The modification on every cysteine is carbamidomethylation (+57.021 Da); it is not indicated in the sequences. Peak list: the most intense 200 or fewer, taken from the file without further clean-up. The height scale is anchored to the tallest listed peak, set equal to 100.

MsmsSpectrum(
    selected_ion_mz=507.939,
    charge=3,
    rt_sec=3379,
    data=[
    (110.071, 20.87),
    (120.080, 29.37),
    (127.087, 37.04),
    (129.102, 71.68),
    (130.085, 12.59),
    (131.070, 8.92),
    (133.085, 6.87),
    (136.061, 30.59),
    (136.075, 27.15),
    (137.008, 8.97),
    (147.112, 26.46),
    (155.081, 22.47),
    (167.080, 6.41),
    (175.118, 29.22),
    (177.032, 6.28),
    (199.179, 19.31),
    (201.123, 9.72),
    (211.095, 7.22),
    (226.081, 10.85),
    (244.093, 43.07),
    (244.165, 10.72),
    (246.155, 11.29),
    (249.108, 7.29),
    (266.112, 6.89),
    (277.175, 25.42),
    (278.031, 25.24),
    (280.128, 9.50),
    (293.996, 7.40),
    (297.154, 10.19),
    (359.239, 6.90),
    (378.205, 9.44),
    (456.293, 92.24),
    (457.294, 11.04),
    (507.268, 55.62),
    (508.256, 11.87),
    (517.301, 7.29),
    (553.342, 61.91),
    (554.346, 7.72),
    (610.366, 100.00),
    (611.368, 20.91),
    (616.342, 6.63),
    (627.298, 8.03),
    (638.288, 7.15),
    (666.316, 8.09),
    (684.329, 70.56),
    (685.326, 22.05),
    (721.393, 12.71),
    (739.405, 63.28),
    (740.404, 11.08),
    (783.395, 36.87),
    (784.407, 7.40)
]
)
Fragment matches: 175.118 y1 +R | 246.155 y2 +A | 359.239 y3 +L | 456.293 y4 +P | 553.342 y5 +P | 277.175 y5++ | 610.366 y6 +G | 739.405 y7 +E | 155.081 b2 +GP | 627.298 b7 | 684.329 b8 +G | 783.395 b9 +V | 721.393 y7-H2O | 666.316 b8-H2O | 127.087 a2 | 457.294 y4 13C | 554.346 y5 13C | 611.368 y6 13C | 740.404 y7 13C
Assignment: GPSKGEAGVEGPPLAR, 99%
PTMs: none
Calculated mass: 1520.7947 Da
Backbone bonds with an ion: 10 of 15
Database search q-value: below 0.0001
Observed mass: 1520.795 Da

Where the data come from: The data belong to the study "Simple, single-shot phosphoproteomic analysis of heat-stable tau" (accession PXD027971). The study covers Macaca mulatta and Rattus norvegicus. Recorded for this sample: material: dorsolateral prefrontal cortex; time: 7 years of age; age group: young; extract: heat-stable fraction, total lysate (unenriched). Protease for the digest: trypsin. Tandem mass spectra were obtained on Q Exactive.